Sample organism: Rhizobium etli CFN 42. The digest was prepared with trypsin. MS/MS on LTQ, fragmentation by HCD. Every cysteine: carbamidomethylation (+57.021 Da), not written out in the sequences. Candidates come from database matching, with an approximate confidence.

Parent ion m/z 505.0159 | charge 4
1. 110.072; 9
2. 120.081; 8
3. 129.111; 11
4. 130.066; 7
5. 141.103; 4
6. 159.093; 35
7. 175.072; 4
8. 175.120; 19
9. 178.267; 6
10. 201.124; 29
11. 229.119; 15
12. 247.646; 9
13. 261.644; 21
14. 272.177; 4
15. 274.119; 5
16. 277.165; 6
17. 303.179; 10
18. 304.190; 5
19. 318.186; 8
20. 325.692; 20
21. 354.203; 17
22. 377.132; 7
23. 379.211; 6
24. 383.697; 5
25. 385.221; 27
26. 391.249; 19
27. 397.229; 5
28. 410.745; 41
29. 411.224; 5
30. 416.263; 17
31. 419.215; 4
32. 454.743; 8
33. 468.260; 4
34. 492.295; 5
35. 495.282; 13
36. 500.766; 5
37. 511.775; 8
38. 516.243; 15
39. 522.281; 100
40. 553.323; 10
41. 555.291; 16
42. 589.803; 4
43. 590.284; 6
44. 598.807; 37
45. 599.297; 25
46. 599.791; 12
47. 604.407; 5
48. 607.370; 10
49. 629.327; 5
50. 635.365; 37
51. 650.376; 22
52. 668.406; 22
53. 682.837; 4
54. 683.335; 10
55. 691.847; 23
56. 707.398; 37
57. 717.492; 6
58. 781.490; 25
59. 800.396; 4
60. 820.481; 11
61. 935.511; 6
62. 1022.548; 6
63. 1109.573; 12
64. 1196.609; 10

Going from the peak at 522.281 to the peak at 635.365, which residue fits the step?
The gap is 113.084, which matches leucine or isoleucine (L/I), residue mass 113.084.

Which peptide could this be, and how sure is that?
RLDHIWSSSDLGPHLQR [0.99]

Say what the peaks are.
175.120 = y1 | 303.179 = y2 | 416.263 = y3 | 553.323 = y4 | 277.165 = y4++ | 650.376 = y5 | 325.692 = y5++ | 707.398 = y6 | 354.203 = y6++ | 820.481 = y7 | 410.745 = y7++ | 935.511 = y8 | 468.260 = y8++ | 1022.548 = y9 | 511.775 = y9++ | 1109.573 = y10 | 555.291 = y10++ | 1196.609 = y11 | 598.807 = y11++ | 691.847 = y12++ | 385.221 = b3 | 522.281 = b4 | 261.644 = b4++ | 635.365 = b5 | 318.186 = b5++ | 411.224 = b6++ | 454.743 = b7++ | 589.803 = y11-H2O++ | 682.837 = y12-H2O++ | 683.335 = y12-NH3++ | 590.284 = b10-H2O++ | 607.370 = a5 | 500.766 = precursor-NH3++++ | 175.072 = SS internal | 201.124 = LD-CO internal | 229.119 = LD internal | 274.119 = WS internal | 377.132 = SSSD internal | 379.211 = HLQ internal | 110.072 = immonium H | 159.093 = immonium W

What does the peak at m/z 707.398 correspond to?
m/z 707.398: y6, the last 6 residues (GPHLQR), charge 1+.

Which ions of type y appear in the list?
y1, y2, y3, y4, y5, y6, y7, y8, y9, y10, y11 and y12.